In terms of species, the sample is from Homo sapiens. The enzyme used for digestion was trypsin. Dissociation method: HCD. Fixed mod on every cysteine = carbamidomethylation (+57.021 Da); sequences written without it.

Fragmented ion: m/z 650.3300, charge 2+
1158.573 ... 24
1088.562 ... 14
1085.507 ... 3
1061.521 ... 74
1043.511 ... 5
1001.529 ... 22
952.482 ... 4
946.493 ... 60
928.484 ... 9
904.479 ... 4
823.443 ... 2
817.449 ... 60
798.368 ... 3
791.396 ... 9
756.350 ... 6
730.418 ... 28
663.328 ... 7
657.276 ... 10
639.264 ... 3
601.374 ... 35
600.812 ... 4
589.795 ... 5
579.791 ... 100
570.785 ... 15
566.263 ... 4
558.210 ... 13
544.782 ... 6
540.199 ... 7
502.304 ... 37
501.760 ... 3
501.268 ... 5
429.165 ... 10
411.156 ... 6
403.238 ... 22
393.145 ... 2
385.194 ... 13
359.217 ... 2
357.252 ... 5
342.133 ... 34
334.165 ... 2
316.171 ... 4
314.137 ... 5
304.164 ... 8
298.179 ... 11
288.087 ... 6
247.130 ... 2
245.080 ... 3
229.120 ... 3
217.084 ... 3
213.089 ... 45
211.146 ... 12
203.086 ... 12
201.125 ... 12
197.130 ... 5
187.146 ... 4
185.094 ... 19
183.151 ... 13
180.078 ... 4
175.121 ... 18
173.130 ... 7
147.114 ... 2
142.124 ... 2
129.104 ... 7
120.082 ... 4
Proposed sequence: (+42.01)-VPDESEVVVER (confidence 0.99)
Modifications: acetylation on the N-terminus | Molecular formula: C55H90N14O22 | Calculated mass: 1298.6354 Da | Share of listed intensity explained: 74% | Cleavages seen: 10 of 10 | Neutral mass: 1298.645 Da | Order not fixed by the main ion series: none
Annotated peaks: y1+ (175.121) | int PD-CO (185.094) | int EV-CO (201.125) | a2+ (211.146) | int PD (213.089) | int ES (217.084) | int EV (229.120) | int DE (245.080) | y2+ (304.164) | int PDE (342.133) | y3+ (403.238) | int PDES (429.165) | y4+ (502.304) | int PDESE (558.210) | y10-H2O++ (570.785) | y10++ (579.791) | y5+ (601.374) | int PDESEV (657.276) | y6+ (730.418) | y7+ (817.449) | y8-H2O+ (928.484) | y8+ (946.493) | y9-H2O+ (1043.511) | y9+ (1061.521) | y10+ (1158.573)